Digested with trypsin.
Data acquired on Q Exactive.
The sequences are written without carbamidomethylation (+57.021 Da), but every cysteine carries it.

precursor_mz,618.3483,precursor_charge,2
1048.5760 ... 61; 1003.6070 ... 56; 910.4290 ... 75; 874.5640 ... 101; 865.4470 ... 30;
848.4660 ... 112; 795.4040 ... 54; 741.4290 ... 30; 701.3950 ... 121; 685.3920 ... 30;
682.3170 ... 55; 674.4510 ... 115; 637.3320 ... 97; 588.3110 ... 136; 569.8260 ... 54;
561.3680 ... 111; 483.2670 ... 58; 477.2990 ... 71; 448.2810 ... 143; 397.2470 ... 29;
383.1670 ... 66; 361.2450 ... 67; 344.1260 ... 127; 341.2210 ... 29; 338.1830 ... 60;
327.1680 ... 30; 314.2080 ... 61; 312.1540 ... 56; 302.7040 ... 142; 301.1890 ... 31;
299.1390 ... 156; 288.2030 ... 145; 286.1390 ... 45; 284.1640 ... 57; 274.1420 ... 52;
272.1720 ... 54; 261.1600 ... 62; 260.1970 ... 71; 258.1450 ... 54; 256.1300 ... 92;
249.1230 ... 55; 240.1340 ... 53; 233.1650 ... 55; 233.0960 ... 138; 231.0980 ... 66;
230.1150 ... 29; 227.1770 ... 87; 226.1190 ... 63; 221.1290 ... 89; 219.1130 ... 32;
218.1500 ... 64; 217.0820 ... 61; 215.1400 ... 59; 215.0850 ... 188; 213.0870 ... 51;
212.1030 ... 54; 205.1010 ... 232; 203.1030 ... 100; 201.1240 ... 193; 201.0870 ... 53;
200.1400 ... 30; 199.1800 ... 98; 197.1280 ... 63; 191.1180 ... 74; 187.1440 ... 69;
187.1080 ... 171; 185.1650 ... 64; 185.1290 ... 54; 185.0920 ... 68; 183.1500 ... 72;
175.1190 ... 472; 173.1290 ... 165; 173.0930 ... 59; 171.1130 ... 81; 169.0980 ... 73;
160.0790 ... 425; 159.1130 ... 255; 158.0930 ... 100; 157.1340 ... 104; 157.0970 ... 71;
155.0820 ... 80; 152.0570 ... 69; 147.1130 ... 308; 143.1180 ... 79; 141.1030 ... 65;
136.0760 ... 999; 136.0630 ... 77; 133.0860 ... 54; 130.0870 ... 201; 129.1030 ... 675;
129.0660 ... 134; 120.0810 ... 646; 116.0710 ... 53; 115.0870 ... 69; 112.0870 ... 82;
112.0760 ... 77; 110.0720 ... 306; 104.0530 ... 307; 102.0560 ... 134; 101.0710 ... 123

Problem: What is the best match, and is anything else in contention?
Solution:
* MTESILLSTLK (0.99)

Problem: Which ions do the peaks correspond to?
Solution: 147.1130 y1 | 260.1970 y2 | 361.2450 y3 | 448.2810 y4 | 561.3680 y5 | 674.4510 y6 | 874.5640 y8 | 1003.6070 y9 | 233.0960 b2 | 129.1030 y1-H2O | 130.0870 y1-NH3 | 215.0850 b2-H2O | 344.1260 b3-H2O | 205.1010 a2 | 102.0560 Imm-E | 104.0530 Imm-M

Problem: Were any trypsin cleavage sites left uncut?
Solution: No site was missed.